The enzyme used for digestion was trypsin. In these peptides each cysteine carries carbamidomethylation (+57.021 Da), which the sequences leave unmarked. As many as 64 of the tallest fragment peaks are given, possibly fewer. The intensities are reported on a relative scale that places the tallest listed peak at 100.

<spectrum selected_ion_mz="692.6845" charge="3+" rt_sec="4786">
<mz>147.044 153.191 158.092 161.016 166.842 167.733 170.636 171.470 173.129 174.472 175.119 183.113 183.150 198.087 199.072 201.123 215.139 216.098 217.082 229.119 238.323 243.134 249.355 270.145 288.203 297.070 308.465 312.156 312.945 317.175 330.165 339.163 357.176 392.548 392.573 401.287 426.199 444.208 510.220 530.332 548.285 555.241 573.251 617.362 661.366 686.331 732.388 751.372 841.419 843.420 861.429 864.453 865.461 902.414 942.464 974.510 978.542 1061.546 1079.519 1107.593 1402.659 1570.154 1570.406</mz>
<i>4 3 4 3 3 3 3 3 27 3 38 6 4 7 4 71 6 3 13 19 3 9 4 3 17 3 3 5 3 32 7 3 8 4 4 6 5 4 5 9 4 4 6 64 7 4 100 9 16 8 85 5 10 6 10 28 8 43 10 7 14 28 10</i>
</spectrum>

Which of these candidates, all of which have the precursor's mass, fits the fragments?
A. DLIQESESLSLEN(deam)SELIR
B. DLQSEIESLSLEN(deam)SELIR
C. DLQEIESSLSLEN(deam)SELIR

B, that is, DLQSEIESLSLEN(deam)SELIR.

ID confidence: 99%
Interpreted peaks: y1-NH3 = 158.092, y1 = 175.119, internal-QS-H2O = 198.087, internal-SE-H2O = 199.072, a2 = 201.123, internal-EI-CO = 215.139, internal-QS = 216.098, internal-SE = 217.082, b2 = 229.119, internal-EI = 243.134, y2 = 288.203, internal-SEI-H2O = 312.156, internal-SEI = 330.165, b3-H2O = 339.163, b3 = 357.176, y3 = 401.287, b4-H2O = 426.199, b4 = 444.208, y4 = 530.332, b5-H2O = 555.241, b5 = 573.251, y5 = 617.362, b6 = 686.331, y6 = 732.388, y7-H2O = 843.420, y7 = 861.429, b8 = 902.414, y8 = 974.510, y9 = 1061.546